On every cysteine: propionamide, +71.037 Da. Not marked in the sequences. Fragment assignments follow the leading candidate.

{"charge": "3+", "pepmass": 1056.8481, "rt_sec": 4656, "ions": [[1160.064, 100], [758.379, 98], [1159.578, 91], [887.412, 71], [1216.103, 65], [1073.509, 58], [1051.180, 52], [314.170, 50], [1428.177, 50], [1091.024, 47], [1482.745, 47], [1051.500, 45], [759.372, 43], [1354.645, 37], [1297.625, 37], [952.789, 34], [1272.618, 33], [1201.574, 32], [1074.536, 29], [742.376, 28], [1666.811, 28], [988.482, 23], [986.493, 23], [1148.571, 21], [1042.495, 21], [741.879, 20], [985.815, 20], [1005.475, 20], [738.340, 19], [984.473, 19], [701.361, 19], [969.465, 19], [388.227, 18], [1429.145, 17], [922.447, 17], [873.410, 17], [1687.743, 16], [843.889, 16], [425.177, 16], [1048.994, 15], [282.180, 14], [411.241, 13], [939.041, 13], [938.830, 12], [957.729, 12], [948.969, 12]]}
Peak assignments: no ion series assigned
Proposed peptide: unknown
Observed mass: 3167.522 Da

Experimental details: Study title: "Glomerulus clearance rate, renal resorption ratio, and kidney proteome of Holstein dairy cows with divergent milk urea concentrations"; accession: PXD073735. Sample: Bos taurus. Recorded for this sample: strain: German Holstein; material: kidney cortex and medulla; medium: total mixed ration, 15% crude protein. Peptides were generated by digestion with trypsin. Acquired on Q Exactive HF.